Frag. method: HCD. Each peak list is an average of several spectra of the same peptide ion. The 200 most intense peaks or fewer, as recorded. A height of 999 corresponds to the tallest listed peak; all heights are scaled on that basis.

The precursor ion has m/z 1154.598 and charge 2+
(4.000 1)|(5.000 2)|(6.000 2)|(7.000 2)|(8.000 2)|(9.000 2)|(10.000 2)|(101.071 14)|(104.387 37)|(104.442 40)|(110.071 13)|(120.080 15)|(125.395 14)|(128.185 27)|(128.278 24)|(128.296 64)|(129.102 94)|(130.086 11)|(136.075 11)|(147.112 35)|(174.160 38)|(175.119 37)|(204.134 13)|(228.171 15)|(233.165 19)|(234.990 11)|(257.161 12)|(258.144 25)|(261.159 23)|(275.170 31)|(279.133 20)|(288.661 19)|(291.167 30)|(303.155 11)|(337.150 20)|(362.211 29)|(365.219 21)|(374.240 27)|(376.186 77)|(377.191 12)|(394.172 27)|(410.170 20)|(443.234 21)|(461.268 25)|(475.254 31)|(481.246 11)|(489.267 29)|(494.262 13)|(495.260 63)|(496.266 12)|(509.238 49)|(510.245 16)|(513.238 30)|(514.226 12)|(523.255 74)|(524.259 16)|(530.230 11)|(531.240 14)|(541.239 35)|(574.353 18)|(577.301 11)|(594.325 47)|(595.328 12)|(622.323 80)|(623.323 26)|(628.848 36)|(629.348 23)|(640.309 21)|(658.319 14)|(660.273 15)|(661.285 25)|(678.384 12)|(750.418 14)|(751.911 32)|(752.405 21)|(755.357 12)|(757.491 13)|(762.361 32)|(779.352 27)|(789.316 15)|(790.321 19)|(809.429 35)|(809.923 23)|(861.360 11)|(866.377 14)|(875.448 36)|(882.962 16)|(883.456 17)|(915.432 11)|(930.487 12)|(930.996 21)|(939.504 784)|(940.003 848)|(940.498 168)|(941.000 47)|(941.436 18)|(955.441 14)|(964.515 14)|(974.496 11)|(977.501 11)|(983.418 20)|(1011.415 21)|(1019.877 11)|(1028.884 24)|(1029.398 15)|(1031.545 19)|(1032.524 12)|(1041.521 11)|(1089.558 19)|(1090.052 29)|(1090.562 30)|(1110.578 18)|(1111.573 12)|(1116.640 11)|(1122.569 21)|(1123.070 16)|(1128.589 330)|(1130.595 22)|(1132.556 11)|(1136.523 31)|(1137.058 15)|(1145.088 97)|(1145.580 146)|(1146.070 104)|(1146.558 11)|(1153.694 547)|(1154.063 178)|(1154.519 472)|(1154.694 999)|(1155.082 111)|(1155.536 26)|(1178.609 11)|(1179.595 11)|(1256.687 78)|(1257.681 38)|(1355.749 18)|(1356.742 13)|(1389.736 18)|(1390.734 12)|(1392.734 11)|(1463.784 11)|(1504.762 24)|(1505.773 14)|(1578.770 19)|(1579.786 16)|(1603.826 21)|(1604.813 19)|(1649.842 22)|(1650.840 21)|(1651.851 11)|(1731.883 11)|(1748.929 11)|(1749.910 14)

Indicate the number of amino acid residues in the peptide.
It has 20 residues.

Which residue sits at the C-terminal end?
K = lysine.

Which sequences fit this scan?
M(ox)SK(cr)IFDFVKPGVITGDDVQK
Reliability: 0.99
Runners-up: none

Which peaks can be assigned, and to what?
mz,ion
101.07,immonium Q
120.08,immonium F
129.10,y1-H2O
130.09,y1-NH3
147.11,y1
228.17,int(VK)
233.17,int(IF-CO)
257.16,y2-H2O
258.14,y2-NH3
261.16,int(IF)
275.17,y2
374.24,y3
376.19,int(IFD)
377.19,int(IFD) iso1
410.17,int(FDF)
489.27,y4
509.24,int(FDFV)
510.25,int(FDFV) iso1
523.26,int(IFDF)
524.26,int(IFDF) iso1
628.85,y12++
629.35,y12++ iso1
678.38,y13++
751.91,y14++
752.41,y14++ iso1
762.36,y7
809.43,y15++
809.92,y15++ iso1
875.45,y8
882.96,y16++
883.46,y16++ iso1
930.49,y17-H2O++
931.00,y17-NH3++
939.50,y17++
940.00,y17++ iso1
940.50,y17++ iso2
941.00,y17++ iso3
1031.55,y10
1110.58,y11-H2O
1111.57,y11-H2O iso1
1128.59,y11
1256.69,y12
1257.68,y12 iso1
1355.75,y13
1356.74,y13 iso1

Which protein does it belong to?
Fructose-bisphosphate aldolase class 2 (fbaA, P0AB71), residues 1 to 20.

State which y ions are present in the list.
y1, y2, y3, y4, y7, y8, y10, y11, y12, y13, y14, y15, y16 and y17.

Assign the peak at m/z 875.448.
The peak at m/z 875.448 belongs to y8, i.e. the last 8 residues (ITGDDVQK), charge 1+.